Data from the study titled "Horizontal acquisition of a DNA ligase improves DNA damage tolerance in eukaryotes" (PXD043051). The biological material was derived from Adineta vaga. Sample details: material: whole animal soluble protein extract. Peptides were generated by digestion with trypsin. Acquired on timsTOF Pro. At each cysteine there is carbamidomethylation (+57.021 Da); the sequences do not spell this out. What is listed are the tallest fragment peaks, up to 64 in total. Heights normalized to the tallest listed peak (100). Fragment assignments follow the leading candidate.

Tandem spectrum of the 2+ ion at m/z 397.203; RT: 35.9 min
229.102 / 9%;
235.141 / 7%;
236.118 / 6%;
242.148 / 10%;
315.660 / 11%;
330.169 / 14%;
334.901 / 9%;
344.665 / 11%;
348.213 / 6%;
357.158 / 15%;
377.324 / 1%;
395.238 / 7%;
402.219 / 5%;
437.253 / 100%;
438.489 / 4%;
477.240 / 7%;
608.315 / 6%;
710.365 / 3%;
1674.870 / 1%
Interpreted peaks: 437.253 [y3 +YVR]; 608.315 [y5 +NG]; 357.158 [b4]; 477.240 [y4-NH3]
Rank 1: NANGYVR - tentative, 55%; alternatively none of these - tentative, 45%
Neutral mass: 792.391 Da